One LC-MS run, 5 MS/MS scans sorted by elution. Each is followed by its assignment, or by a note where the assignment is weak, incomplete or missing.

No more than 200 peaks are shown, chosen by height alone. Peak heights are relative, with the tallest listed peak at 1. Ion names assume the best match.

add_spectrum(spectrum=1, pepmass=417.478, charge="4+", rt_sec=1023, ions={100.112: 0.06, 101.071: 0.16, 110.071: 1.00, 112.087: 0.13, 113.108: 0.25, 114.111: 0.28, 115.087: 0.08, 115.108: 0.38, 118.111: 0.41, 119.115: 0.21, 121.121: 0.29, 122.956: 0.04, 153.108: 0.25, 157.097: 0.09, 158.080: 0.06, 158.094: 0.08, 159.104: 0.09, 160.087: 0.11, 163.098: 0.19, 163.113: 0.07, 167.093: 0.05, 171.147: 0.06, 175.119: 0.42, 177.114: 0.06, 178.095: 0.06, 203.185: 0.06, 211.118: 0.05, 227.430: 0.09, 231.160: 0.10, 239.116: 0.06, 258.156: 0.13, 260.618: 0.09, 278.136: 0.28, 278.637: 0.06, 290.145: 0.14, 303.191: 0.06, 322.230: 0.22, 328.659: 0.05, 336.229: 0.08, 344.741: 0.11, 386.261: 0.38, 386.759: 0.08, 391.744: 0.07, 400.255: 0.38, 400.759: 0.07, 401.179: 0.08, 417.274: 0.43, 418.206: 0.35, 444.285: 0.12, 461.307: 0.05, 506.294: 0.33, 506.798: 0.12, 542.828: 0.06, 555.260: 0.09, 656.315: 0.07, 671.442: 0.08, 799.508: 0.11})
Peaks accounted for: {"175.119": "y1", "290.145": "y2", "555.260": "y4", "278.136": "y4^2", "656.315": "y5", "328.659": "y5^2", "461.307": "b1", "231.160": "b1^2", "671.442": "b3", "336.229": "b3^2", "799.508": "b4", "400.255": "b4^2", "506.294": "b6^2", "158.094": "y1-NH3", "401.179": "y3-NH3", "391.744": "b4-NH3^2", "101.071": "Imm-Q", "110.071": "Imm-H", "112.087": "Imm-R-NH3", "113.108": "reporter ion", "114.111": "reporter ion", "115.108": "reporter ion", "118.111": "reporter ion", "119.115": "reporter ion", "121.121": "reporter ion", "278.637": "y4^2 13C", "400.759": "b4^2 13C", "506.798": "b6^2 13C"}
Best match: (itraq8)-RPLQPN(deam)THQDR
Match probability: 90%
Molecular formula: C63[13C]7H115N24[15N]O22; Backbone bonds with an ion: 7 of 10; From protein: Elongator complex protein 6 (ELP6, A0A8C2SEH4); Species: Capra hircus

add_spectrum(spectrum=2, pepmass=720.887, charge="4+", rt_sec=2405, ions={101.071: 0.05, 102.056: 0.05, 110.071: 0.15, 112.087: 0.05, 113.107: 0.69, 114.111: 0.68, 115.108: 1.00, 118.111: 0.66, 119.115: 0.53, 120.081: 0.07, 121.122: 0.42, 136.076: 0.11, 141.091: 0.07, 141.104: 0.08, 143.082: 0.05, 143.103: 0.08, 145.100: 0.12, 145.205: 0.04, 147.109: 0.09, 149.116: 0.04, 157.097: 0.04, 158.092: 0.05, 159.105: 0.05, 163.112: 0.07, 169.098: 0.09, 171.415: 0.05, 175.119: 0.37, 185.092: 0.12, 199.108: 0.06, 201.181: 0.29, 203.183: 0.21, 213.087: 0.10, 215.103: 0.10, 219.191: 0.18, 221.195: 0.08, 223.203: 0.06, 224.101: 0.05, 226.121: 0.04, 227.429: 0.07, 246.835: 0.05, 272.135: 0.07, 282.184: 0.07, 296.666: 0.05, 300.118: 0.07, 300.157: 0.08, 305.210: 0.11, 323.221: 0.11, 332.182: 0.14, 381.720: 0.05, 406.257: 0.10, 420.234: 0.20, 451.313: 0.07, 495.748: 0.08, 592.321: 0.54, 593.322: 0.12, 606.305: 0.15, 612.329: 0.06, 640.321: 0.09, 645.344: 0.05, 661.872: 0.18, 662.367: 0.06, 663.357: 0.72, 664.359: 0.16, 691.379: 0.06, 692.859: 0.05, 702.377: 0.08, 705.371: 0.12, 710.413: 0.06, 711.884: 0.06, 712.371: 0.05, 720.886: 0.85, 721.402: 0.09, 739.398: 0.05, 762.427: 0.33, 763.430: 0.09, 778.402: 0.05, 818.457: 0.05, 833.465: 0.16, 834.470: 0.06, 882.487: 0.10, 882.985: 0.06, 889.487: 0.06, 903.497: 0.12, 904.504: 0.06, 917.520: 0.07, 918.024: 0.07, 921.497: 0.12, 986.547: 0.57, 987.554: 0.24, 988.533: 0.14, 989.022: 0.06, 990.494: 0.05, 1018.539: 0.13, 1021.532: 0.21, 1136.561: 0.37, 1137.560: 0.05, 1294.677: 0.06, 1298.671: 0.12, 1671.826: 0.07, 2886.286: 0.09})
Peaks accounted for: {"175.119": "y1", "606.305": "y5", "705.371": "y6", "818.457": "y7", "889.487": "y8", "986.547": "y9", "882.487": "y13^2", "988.533": "y15^2", "406.257": "b1", "592.321": "b3", "663.357": "b4", "762.427": "b5", "833.465": "b6", "158.092": "y1-NH3", "645.344": "b4-H2O", "282.184": "int PAI", "300.118": "int PDS", "102.056": "Imm-E", "112.087": "Imm-R-NH3", "305.210": "tag ion", "113.107": "reporter ion", "114.111": "reporter ion", "115.108": "reporter ion", "118.111": "reporter ion", "119.115": "reporter ion", "121.122": "reporter ion", "593.322": "b3 13C", "664.359": "b4 13C", "763.430": "b5 13C", "834.470": "b6 13C", "882.985": "y13^2 13C", "987.554": "y9 13C"}
Best match: (itraq8)-TADAVAAPDSEEK(itraq8)PAIVASC(cam)LR selected as M+1
Match probability: 99%
Molecular formula: C109[13C]14H207N33[15N]2O41S; Backbone bonds with an ion: 13 of 21

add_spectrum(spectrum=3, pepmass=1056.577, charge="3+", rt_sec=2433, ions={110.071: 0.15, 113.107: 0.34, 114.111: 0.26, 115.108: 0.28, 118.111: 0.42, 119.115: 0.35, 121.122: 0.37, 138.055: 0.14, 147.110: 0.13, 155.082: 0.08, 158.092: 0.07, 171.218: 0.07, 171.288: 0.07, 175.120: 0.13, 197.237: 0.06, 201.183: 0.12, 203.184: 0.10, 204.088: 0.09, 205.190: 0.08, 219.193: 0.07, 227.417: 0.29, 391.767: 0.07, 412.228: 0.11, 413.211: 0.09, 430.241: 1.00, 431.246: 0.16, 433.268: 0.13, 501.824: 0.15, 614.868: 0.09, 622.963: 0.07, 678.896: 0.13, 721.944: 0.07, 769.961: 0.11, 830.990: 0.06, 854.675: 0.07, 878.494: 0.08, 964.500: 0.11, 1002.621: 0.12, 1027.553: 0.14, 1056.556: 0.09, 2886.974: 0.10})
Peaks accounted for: {"175.120": "y1", "430.241": "y4", "1027.553": "y10", "433.268": "b1", "1002.621": "b3", "501.824": "b3^2", "614.868": "b5^2", "678.896": "b6^2", "964.500": "b12^2", "158.092": "y1-NH3", "412.228": "y4-H2O", "413.211": "y4-NH3", "155.082": "int GP", "110.071": "Imm-H", "113.107": "reporter ion", "114.111": "reporter ion", "115.108": "reporter ion", "118.111": "reporter ion", "119.115": "reporter ion", "121.122": "reporter ion", "431.246": "y4 13C"}
Best match: (itraq8)-QK(itraq8)HPEQLC(cam)SGPGIVGNVLVDPSAR selected as M+1
Match probability: 90%
Molecular formula: C123[13C]14H228N40[15N]2O41S; Backbone bonds with an ion: 8 of 23; From protein: mannose-1-phosphate guanylyltransferase (GMPPB, A0A8C2SJL2); Species: Capra hircus

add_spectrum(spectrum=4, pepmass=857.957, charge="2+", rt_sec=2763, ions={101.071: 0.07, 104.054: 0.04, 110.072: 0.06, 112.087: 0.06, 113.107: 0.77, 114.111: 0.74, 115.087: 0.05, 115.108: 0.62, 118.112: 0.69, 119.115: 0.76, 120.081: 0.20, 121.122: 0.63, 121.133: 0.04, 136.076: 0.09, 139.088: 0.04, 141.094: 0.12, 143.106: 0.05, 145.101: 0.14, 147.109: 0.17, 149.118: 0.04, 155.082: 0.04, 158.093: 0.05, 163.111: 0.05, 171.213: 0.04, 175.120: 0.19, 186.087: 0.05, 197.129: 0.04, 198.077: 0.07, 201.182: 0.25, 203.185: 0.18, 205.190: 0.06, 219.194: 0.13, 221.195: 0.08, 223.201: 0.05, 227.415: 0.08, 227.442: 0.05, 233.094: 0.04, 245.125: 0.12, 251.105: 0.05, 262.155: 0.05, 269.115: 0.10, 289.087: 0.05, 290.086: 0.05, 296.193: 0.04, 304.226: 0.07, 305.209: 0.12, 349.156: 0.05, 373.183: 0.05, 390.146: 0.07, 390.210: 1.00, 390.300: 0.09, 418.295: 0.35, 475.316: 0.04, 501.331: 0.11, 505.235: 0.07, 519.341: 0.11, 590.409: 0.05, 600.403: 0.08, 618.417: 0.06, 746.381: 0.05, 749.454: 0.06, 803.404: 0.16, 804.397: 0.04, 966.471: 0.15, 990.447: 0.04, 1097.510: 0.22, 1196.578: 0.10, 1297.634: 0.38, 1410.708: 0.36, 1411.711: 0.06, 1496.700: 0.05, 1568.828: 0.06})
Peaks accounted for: {"175.120": "y1", "262.155": "y2", "390.210": "y4", "505.235": "y5", "746.381": "y7", "803.404": "y8", "966.471": "y9", "1097.510": "y10", "1196.578": "y11", "1297.634": "y12", "418.295": "b1", "519.341": "b2", "618.417": "b3", "749.454": "b4", "158.093": "y1-NH3", "245.125": "y2-NH3", "373.183": "y4-NH3", "501.331": "b2-H2O", "600.403": "b3-H2O", "390.300": "a1", "590.409": "a3", "186.087": "int GQ", "101.071": "Imm-Q", "104.054": "Imm-M", "112.087": "Imm-R-NH3", "136.076": "Imm-Y", "113.107": "reporter ion", "114.111": "reporter ion", "115.108": "reporter ion", "118.112": "reporter ion", "119.115": "reporter ion", "121.122": "reporter ion"}
Best match: (itraq8)-LTVMYGQIN(deam)GASR
Match probability: 99%
Molecular formula: C67[13C]7H123N20[15N]O23S; Backbone bonds with an ion: 10 of 12

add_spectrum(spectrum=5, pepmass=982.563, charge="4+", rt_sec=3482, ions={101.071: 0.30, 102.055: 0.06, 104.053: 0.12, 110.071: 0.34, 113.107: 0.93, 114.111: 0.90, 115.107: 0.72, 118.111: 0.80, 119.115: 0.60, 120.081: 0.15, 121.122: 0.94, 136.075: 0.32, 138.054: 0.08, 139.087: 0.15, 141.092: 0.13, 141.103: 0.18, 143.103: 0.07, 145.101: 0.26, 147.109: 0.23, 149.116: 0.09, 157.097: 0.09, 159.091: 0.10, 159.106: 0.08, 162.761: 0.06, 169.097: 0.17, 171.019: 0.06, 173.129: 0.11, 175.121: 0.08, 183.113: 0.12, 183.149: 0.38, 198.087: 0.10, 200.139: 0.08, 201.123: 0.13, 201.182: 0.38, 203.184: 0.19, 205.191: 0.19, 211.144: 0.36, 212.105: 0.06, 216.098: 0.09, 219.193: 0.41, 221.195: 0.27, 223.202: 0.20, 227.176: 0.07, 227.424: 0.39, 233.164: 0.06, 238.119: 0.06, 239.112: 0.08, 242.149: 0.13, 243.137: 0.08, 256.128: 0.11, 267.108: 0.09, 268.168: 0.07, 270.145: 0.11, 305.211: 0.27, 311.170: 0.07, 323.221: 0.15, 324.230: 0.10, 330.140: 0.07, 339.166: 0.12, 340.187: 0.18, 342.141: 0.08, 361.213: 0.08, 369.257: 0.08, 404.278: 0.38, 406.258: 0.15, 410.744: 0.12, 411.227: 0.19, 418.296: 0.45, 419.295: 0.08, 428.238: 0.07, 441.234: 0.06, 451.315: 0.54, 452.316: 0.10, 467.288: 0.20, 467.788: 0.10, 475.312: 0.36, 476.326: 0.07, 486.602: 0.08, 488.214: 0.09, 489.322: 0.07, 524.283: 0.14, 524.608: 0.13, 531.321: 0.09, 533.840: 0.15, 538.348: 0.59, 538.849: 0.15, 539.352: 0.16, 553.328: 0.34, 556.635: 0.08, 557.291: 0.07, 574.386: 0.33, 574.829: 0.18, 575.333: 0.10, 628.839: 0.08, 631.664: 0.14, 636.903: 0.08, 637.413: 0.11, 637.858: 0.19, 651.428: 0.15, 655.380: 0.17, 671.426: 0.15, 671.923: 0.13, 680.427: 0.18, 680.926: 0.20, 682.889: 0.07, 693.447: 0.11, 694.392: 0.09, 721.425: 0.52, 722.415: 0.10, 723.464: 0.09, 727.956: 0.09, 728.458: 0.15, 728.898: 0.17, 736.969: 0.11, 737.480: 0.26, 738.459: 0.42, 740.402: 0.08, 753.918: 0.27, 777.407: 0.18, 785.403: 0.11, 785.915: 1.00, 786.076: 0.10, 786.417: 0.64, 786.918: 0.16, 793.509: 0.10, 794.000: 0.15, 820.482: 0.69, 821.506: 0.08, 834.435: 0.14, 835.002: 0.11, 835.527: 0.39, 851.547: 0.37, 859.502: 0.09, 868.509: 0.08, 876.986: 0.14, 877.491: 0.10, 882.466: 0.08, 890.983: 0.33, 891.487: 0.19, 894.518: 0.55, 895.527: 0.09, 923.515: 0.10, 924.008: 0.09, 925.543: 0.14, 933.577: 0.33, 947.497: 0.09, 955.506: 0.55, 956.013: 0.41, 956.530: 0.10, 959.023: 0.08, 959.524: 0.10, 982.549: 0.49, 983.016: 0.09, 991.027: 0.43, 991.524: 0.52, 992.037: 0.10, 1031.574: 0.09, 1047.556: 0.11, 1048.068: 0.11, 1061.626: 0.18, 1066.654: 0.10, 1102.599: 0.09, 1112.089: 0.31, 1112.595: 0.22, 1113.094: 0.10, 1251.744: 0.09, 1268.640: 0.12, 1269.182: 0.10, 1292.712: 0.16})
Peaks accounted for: {"451.315": "y1", "538.348": "y2", "651.428": "y3", "738.459": "y4", "851.547": "y5", "369.257": "b1^2", "476.326": "b3^2", "1066.654": "b4", "533.840": "b4^2", "655.380": "b6^2", "728.898": "b7^2", "785.915": "b8^2", "834.435": "b9^2", "890.983": "b10^2", "955.506": "b11^2", "991.027": "b12^2", "1047.556": "b13^2", "1112.089": "b14^2", "721.425": "y4-NH3", "1061.626": "y7-NH3", "531.321": "y7-NH3^2", "1292.712": "b6-NH3", "777.407": "b8-NH3^2", "882.466": "b10-NH3^2", "330.140": "int SQN", "340.187": "int PLE", "101.071": "Imm-Q", "102.055": "Imm-E", "104.053": "Imm-M", "305.211": "tag ion", "113.107": "reporter ion", "114.111": "reporter ion", "115.107": "reporter ion", "118.111": "reporter ion", "119.115": "reporter ion", "121.122": "reporter ion", "452.316": "y1 13C", "539.352": "y2 13C", "786.417": "b8^2 13C", "786.918": "b8^2 13C2", "891.487": "b10^2 13C", "956.013": "b11^2 13C", "991.524": "b12^2 13C", "1112.595": "b14^2 13C", "1113.094": "b14^2 13C2"}
Best match: (itraq8)-K(itraq8)LTDENM(ox)NPLEALEPILSSQNILSISK(itraq8) selected as M+1
Match probability: 80%

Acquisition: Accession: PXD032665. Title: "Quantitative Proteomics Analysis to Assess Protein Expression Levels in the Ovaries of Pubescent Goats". Biological source: Capra hircus. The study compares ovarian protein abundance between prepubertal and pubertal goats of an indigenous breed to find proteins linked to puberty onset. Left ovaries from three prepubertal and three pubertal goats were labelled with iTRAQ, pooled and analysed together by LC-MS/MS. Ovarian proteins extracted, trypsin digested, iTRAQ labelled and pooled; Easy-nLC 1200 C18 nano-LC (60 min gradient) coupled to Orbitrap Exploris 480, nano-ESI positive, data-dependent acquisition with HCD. Recorded for this sample: strain: Anhui white goat; material: ovary; itraq mix: prepubertal and pubertal ovaries. The digest was prepared with trypsin.